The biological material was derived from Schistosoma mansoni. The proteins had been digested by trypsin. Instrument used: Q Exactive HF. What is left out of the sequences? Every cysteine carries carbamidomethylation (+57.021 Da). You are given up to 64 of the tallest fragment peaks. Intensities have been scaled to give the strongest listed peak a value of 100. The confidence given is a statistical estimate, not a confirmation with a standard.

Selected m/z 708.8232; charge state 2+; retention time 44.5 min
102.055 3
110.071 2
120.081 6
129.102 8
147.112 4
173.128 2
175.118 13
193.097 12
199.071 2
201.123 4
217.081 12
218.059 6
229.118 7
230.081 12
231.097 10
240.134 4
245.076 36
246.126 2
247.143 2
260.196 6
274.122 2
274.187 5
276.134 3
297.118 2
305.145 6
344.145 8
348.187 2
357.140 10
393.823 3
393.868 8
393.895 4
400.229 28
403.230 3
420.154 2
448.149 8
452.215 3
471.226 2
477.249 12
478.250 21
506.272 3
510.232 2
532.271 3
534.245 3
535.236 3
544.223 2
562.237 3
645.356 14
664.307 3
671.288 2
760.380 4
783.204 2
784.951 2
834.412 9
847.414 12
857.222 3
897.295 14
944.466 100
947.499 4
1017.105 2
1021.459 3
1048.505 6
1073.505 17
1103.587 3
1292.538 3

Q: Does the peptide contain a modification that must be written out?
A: No, none.

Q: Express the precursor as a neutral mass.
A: 1415.632 Da; that is (m/z − 1.00728) times 2.

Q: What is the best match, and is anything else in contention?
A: DEVEPSDIEEVR (confidence 90%)

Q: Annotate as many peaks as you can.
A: {"imm. E": 102.055, "y1": 175.118, "int(EV-CO)": 201.123, "a2": 217.081, "int(EV)": 229.118, "b2": 245.076, "y2": 274.187, "b3": 344.145, "y3": 403.230, "y4": 532.271, "y5": 645.356, "int(PSDIEE)": 671.288, "y6": 760.380, "y7": 847.414, "y8": 944.466, "y9": 1073.505}
Likely interfering peptide: EGQGVIGLQMGSNK/2 at m/z 709.36, with y1 147.112, y3 348.187, y6 664.307, y8 834.412, y9 947.499, y11 1103.587